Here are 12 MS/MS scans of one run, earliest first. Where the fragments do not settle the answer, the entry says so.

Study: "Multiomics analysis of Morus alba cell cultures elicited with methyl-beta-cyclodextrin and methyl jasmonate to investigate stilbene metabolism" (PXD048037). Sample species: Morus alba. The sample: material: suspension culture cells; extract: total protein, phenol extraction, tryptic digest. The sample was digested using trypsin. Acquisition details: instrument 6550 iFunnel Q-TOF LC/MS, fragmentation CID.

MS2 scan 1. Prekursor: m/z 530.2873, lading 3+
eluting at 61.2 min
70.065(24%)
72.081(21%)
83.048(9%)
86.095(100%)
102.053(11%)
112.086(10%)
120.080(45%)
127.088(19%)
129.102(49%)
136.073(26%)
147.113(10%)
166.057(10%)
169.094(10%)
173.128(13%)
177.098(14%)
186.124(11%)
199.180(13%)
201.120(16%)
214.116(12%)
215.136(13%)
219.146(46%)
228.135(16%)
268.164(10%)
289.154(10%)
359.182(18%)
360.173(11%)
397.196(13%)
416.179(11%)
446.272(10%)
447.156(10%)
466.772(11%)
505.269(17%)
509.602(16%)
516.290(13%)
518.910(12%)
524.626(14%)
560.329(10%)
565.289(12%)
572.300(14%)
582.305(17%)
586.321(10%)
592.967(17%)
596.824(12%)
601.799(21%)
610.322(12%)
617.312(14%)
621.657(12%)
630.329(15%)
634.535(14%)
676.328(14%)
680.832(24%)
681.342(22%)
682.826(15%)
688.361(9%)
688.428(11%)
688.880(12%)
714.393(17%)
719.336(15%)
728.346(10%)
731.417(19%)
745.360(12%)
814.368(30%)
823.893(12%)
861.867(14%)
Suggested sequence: NVRPDYLK[+43.0058]NIWK
Estimated confidence: 85%
Close rivals: something unlisted, probability 15%
Calculated mass: 1587.8522 Da
Share of listed intensity explained: 38%
Peak identities: 147.11 is y1+ | 446.27 is y3+ | 560.33 is y4+ | 731.42 is y5+ | 610.32 is y9++ | 214.12 is b2+ | 582.31 is b5+ | 745.36 is b6+ | 572.30 is b9++ | 129.10 is y1-H2O+ | 714.39 is y5-NH3+ | 177.10 is b3-NH3++ | 728.35 is b6-NH3+ | 186.12 is a2+ | 524.63 is prec-NH3+++ | 70.07 is imm(P) | 72.08 is imm(V) | 86.10 is imm(L/I) | 112.09 is imm(R-NH3) | 136.07 is imm(Y)

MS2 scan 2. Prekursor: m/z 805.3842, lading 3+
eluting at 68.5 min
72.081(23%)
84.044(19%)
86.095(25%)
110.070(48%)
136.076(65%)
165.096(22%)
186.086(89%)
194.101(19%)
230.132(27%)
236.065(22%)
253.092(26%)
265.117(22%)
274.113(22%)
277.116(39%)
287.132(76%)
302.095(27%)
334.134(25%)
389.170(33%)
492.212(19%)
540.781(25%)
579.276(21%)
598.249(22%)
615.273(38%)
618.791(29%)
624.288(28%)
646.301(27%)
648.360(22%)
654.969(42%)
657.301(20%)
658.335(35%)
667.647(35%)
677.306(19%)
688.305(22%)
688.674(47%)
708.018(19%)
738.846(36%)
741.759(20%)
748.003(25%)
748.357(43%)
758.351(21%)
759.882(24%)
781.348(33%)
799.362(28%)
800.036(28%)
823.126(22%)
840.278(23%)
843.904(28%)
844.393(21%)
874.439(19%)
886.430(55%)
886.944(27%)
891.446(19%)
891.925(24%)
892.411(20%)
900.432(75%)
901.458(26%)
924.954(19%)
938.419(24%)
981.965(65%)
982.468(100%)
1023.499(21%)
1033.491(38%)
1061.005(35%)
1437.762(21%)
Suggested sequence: DHASVQINVGHLDENGIYTGQF
Estimated confidence: 90%
Calculated mass: 2413.1299 Da
Share of listed intensity explained: 38%
Peptide ends: one end was not made by the enzyme
Peak identities: 615.27 is y5+ | 253.09 is b2+ | 758.35 is b14++ | 900.43 is b17++ | 981.97 is b18++ | 1061.01 is b20++ | 277.12 is y2-NH3+ | 334.13 is y3-NH3+ | 598.25 is y5-NH3+ | 688.31 is y12-H2O++ | 492.21 is b5-H2O+ | 891.93 is b17-NH3++ | 287.13 is internal TGQ | 72.08 is imm(V) | 84.04 is imm(E-H2O) | 86.10 is imm(L/I) | 110.07 is imm(H) | 136.08 is imm(Y) | 982.47 is b18++ 13C

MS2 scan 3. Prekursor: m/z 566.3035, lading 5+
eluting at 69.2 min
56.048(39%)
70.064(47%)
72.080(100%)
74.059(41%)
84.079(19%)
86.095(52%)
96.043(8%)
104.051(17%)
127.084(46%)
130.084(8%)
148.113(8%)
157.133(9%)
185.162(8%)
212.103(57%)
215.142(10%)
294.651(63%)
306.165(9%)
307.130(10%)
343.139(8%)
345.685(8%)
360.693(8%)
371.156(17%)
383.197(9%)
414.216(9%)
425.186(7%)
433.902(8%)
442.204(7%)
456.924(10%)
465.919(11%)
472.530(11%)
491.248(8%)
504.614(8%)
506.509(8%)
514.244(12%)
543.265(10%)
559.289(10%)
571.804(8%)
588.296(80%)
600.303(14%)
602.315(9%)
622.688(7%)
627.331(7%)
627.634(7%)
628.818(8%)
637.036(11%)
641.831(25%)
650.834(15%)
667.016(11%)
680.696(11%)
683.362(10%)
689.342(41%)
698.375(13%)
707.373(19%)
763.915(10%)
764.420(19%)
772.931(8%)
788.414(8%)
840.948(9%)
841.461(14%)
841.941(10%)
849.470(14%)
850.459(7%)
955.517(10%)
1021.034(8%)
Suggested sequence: ALNDHHVLLEGTLLK[+43.0058]PNMVTPGSEAK
Estimated confidence: 40%
Close rivals: something unlisted, probability 60%
Peak identities: 74.06 is y1++ | 491.25 is y5+ | 588.30 is y6+ | 294.65 is y6++ | 689.34 is y7+ | 788.41 is y8+ | 764.42 is y14++ | 1021.03 is y19++ | 571.80 is b10++ | 600.30 is b11++ | 650.83 is b12++ | 707.37 is b13++ | 763.92 is b14++ | 849.47 is b15++ | 680.70 is b18+++ | 130.08 is y1-NH3+ | 955.52 is y18-H2O++ | 641.83 is b12-H2O++ | 698.38 is b13-H2O++ | 840.95 is b15-NH3++ | 157.13 is a2+ | 212.10 is internal PN | 343.14 is internal PNM | 371.16 is internal PGSE | 514.24 is internal K[+43.0058]PNM | 70.06 is imm(P) | 72.08 is imm(V) | 84.08 is imm(K-NH3) | 86.10 is imm(L/I) | 104.05 is imm(M)

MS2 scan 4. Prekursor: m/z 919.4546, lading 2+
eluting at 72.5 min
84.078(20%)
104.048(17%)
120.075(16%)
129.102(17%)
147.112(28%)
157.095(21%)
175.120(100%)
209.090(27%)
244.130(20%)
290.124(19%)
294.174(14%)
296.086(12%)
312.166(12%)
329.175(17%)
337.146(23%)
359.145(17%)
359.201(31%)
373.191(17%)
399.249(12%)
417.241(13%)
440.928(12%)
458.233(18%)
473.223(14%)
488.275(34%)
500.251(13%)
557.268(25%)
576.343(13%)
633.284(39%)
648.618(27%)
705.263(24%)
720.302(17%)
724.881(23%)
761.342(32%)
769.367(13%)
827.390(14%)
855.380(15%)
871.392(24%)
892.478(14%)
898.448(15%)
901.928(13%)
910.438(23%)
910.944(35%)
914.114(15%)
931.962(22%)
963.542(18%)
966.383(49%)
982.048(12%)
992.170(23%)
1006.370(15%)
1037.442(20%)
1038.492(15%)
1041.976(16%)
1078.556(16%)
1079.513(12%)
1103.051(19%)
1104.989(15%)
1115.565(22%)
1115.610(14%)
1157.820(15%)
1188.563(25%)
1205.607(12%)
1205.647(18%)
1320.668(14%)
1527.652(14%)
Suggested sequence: [+27.9949]-VFDKDQNGFISAAELR
Estimated confidence: 80%
Close rivals: something unlisted, probability 20%
Peak identities: 175.12 is y1+ | 417.24 is y3+ | 488.28 is y4+ | 963.54 is y9+ | 1205.61 is y11+ | 1320.67 is y12+ | 724.88 is y13++ | 633.28 is b5+ | 761.34 is b6+ | 500.25 is b4-H2O+ | 910.44 is prec-H2O++ | 910.94 is prec-NH3++

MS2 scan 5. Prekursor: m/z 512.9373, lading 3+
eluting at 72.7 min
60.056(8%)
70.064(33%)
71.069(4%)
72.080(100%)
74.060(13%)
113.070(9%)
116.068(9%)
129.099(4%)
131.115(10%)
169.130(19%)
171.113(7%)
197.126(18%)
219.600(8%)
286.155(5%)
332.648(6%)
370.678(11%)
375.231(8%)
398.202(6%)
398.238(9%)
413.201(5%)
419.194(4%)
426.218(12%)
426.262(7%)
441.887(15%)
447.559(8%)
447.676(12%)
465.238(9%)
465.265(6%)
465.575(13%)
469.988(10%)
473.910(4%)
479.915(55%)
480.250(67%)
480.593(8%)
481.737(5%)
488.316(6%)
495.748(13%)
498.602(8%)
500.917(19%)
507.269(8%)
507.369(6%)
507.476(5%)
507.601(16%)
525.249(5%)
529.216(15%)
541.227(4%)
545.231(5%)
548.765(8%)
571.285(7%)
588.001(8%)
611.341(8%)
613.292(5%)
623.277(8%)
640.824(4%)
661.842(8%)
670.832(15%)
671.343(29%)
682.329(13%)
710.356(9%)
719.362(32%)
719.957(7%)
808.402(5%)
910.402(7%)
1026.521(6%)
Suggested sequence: VPTVDVSVVDLTVR with a calcium ion in place of two protons (+37.947 Da); the site is not settled
Estimated confidence: 40%
Close rivals: something unlisted, probability 60%
Peak identities: 375.23 is y3+ | 488.32 is y4+ | 370.68 is y6++ | 670.83 is y12++ | 447.56 is y12+++ | 719.36 is y13++ | 197.13 is b2+ | 611.34 is b6+ | 623.28 is y5-H2O+ | 661.84 is y12-H2O++ | 710.36 is y13-H2O++ | 169.13 is a2+ | 507.27 is prec-NH3+++ | 413.20 is internal PTVD | 70.06 is imm(P) | 72.08 is imm(V) | 74.06 is imm(T)

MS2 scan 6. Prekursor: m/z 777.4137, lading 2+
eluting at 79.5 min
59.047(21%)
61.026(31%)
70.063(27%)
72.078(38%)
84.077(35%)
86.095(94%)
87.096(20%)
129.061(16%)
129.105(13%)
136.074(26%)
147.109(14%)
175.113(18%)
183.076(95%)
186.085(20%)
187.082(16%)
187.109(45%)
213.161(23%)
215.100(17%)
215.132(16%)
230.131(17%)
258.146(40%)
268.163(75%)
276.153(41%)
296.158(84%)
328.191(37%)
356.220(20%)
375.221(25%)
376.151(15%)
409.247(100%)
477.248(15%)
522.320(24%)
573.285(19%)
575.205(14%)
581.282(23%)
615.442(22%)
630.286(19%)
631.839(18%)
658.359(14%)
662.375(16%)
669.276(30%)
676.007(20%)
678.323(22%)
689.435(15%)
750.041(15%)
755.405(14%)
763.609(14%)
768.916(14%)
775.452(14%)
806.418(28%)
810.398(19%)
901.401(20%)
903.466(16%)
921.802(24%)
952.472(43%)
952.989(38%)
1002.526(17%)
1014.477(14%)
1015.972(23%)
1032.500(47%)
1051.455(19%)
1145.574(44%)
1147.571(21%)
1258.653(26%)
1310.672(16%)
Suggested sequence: [+27.9949]-GPILLEDYHLVEK
Estimated confidence: 85%
Close rivals: something unlisted, probability 15%
Calculated mass: 1552.8137 Da
Share of listed intensity explained: 47%
Peak identities: 147.11 is y1+ | 276.15 is y2+ | 375.22 is y3+ | 903.47 is y7+ | 1032.50 is y8+ | 1145.57 is y9+ | 573.29 is y9++ | 1258.65 is y10+ | 183.08 is b2+ | 296.16 is b3+ | 409.25 is b4+ | 522.32 is b5+ | 258.15 is y2-H2O+ | 1014.48 is y8-H2O+ | 268.16 is a3+ | 70.06 is imm(P) | 72.08 is imm(V) | 86.10 is imm(L/I) | 136.07 is imm(Y)

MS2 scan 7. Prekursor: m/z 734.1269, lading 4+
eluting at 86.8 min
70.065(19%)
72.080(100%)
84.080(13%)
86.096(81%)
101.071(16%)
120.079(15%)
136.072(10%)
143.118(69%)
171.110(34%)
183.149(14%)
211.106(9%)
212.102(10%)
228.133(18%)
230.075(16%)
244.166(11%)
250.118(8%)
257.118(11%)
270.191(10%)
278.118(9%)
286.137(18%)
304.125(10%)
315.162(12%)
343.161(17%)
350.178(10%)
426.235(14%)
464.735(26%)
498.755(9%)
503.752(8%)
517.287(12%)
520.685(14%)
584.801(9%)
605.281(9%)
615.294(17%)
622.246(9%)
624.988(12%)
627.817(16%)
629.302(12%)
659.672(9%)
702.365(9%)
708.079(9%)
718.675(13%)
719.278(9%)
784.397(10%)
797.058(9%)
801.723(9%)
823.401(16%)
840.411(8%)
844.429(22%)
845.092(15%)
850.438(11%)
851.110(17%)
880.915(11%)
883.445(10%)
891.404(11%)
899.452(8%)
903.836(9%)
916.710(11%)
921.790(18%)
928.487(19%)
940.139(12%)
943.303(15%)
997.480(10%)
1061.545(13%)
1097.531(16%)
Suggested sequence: unidentified

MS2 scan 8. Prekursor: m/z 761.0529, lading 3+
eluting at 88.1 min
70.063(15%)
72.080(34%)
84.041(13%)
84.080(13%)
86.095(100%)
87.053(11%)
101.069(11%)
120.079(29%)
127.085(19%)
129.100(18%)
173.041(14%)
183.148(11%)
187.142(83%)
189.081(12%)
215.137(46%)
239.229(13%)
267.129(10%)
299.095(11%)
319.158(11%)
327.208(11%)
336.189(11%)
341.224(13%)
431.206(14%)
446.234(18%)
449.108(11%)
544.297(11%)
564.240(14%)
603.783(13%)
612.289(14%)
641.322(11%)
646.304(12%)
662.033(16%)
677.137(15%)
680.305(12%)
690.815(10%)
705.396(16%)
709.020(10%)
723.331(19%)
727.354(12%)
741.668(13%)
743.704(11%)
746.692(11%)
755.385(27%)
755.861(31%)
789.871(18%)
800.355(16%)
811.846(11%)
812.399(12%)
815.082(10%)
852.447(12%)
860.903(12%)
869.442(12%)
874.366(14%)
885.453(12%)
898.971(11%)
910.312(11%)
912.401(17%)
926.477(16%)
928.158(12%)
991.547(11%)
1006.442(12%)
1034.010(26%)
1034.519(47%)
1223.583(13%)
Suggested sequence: TLSELNITSVPTFHFFQN[+0.9840]GK
Estimated confidence: 50%
Close rivals: something unlisted, probability 50%
Peak identities: 319.16 is y3+ | 1223.58 is y10+ | 612.29 is y10++ | 755.86 is y13++ | 812.40 is y14++ | 869.44 is y15++ | 1034.01 is y18++ | 215.14 is b2+ | 431.21 is b4+ | 544.30 is b5+ | 129.10 is y1-H2O+ | 603.78 is y10-NH3++ | 860.90 is y15-NH3++ | 641.32 is b6-NH3+ | 187.14 is a2+ | 755.39 is prec-NH3+++ | 70.06 is imm(P) | 72.08 is imm(V) | 84.08 is imm(K-NH3) | 86.10 is imm(L/I) | 87.05 is imm(N) | 101.07 is imm(Q) | 120.08 is imm(F) | 1034.52 is y18++ 13C

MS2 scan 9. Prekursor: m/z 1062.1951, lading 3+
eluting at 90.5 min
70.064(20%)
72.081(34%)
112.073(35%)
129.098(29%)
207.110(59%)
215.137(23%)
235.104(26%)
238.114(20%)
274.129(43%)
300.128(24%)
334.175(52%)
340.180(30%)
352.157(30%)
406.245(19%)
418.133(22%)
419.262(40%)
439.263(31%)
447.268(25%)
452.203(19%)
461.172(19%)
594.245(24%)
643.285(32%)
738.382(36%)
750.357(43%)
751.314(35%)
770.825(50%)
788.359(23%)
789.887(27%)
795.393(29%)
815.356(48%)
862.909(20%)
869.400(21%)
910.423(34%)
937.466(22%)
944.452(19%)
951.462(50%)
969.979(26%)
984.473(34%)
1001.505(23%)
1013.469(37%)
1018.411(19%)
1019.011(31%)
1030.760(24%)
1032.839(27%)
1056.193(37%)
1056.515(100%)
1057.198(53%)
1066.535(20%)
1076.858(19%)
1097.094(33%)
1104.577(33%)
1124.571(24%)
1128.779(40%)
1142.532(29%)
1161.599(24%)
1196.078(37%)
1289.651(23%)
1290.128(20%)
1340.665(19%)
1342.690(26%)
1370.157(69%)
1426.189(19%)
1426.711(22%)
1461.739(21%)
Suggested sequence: YAVIC[+57.0215]QENGLVPIVEPEILVDGPHDIEK, carrying a potassium ion in place of a proton (+37.956 Da) at an undetermined site
Estimated confidence: 40%
Close rivals: something unlisted, probability 60%
Peak identities: 738.38 is y6+ | 795.39 is y7+ | 910.42 is y8+ | 1461.74 is y13+ | 1019.01 is y18++ | 1289.65 is y23++ | 1426.19 is y25++ | 235.10 is b2+ | 334.18 is b3+ | 447.27 is b4+ | 1104.58 is y10-H2O+ | 1066.54 is y19-H2O++ | 1018.41 is b9-NH3+ | 207.11 is a2+ | 419.26 is a4+ | 1056.19 is prec-H2O+++ | 1056.52 is prec-NH3+++ | 418.13 is internal C[+57.0215]QE | 70.06 is imm(P) | 72.08 is imm(V)

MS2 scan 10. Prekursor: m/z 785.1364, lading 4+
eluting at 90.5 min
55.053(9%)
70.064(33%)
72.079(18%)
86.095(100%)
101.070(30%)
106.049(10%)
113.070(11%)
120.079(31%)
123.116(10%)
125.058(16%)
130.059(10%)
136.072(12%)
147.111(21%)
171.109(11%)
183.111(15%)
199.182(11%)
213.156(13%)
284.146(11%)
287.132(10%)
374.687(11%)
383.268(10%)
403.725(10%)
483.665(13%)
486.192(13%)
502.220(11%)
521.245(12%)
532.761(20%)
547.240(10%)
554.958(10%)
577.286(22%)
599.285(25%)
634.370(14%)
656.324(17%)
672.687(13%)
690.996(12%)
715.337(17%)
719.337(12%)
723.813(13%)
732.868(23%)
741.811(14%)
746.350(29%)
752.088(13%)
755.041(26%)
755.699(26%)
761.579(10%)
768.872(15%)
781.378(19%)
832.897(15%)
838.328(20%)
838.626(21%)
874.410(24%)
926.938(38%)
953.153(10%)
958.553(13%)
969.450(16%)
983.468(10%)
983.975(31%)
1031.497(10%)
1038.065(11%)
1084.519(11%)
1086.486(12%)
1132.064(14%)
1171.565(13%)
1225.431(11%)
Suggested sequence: C[+57.0215]PEVLFQPSLIGMEAAGIHETTYNSIMK via the M+1 peak
Estimated confidence: 90%
Calculated mass: 3135.5079 Da
Share of listed intensity explained: 45%
Peak identities: 147.11 is y1+ | 732.87 is y13++ | 832.90 is y15++ | 926.94 is y17++ | 983.47 is y18++ | 1132.06 is y21++ | 755.04 is y21+++ | 599.29 is b5+ | 746.35 is b6+ | 874.41 is b7+ | 1171.57 is b10+ | 1031.50 is y19-NH3++ | 70.06 is imm(P) | 72.08 is imm(V) | 86.10 is imm(L/I) | 101.07 is imm(Q) | 120.08 is imm(F) | 983.98 is y18++ 13C

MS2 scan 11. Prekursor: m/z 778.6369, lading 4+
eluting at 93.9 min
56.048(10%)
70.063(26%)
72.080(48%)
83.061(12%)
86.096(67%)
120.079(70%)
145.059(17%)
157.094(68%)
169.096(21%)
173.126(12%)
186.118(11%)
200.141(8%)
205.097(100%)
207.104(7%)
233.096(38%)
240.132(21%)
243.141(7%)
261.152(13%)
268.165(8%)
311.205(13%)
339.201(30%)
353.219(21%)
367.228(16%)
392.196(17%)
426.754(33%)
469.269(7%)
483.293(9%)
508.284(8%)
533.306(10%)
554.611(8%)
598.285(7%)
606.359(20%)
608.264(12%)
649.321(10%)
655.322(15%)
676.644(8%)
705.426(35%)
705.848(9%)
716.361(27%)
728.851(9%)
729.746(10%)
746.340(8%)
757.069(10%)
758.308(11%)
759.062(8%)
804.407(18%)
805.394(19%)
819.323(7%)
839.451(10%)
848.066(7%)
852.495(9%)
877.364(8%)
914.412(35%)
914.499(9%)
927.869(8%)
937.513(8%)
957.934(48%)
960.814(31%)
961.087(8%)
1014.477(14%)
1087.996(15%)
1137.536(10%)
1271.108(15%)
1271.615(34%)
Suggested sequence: TMPAAVPAVVFLSGGQSEEEATLNLNAMNK with a sodium ion in place of a proton (+21.982 Da) (unlocalised)
Estimated confidence: 40%
Close rivals: something unlisted, probability 60%
Peak identities: 261.15 is y2+ | 392.20 is y3+ | 804.41 is y7+ | 914.41 is y17++ | 957.93 is y18++ | 1014.48 is y19++ | 1088.00 is y20++ | 1137.54 is y21++ | 1271.11 is y24++ | 233.10 is b2+ | 937.51 is b10+ | 205.10 is a2+ | 145.06 is internal SG | 169.10 is internal PA | 268.17 is internal AVP | 339.20 is internal PAAV | 70.06 is imm(P) | 72.08 is imm(V) | 86.10 is imm(L/I) | 120.08 is imm(F) | 1271.62 is y24++ 13C

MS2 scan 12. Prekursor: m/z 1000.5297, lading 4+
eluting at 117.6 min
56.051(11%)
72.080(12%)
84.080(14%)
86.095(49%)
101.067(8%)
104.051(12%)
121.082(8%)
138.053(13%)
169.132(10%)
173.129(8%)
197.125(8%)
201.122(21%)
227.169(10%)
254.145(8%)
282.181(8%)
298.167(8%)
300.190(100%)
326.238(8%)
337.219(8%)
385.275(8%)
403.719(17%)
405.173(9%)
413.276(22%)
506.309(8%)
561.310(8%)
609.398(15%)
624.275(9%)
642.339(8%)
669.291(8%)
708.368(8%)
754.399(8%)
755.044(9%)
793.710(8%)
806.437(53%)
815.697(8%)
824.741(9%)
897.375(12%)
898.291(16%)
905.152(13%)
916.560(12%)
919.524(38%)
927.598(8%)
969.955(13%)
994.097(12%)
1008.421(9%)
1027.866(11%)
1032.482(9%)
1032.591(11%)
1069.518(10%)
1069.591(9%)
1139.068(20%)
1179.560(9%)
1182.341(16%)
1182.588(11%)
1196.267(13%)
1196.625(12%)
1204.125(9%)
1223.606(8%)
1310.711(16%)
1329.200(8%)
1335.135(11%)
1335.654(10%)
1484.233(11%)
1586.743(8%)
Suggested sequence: SLVLPVPAFNVINGGS[+27.9949]HAGNKLAM[+15.9949]QEFMILPVGASTFK
Estimated confidence: 25%
Close rivals: something unlisted, probability 75%
Peak identities: 806.44 is y8+ | 403.72 is y8++ | 919.52 is y9+ | 1032.59 is y10+ | 1310.71 is y12+ | 1196.27 is y34+++ | 201.12 is b2+ | 300.19 is b3+ | 413.28 is b4+ | 609.40 is b6+ | 1484.23 is b28++ | 282.18 is b3-H2O+ | 173.13 is a2+ | 385.28 is a4+ | 405.17 is internal QEF | 72.08 is imm(V) | 84.08 is imm(K-NH3) | 86.10 is imm(L/I) | 104.05 is imm(M)